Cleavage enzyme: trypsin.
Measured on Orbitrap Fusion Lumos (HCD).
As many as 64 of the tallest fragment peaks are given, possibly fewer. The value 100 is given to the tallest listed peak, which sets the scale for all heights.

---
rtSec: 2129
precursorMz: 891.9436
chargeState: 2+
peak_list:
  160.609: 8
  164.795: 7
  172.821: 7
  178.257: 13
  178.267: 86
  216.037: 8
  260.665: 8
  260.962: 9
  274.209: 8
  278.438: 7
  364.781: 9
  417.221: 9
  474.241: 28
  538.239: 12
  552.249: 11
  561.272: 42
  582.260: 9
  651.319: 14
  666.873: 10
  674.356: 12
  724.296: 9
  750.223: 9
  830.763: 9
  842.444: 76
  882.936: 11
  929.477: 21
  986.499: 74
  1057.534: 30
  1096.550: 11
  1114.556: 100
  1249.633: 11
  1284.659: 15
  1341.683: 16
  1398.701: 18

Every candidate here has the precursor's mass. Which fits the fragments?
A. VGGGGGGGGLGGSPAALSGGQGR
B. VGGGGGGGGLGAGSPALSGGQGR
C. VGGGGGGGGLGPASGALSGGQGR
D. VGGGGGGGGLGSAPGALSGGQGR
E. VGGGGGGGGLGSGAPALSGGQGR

B. b and y ions that find a matching peak: 9 for A, 12 for B, 9 for C, 9 for D and 10 for E.

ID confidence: very strong
Fragment assignments: 417.221 y4, 474.241 y5, 538.239 b9-H2O, 561.272 y6, 651.319 b10-H2O, 674.356 y7, 842.444 y9, 882.936 prec-H2O^2, 929.477 y10, 986.499 y11, 1057.534 y12, 1096.550 y13-H2O, 1114.556 y13, 1284.659 y15, 1341.683 y16, 1398.701 y17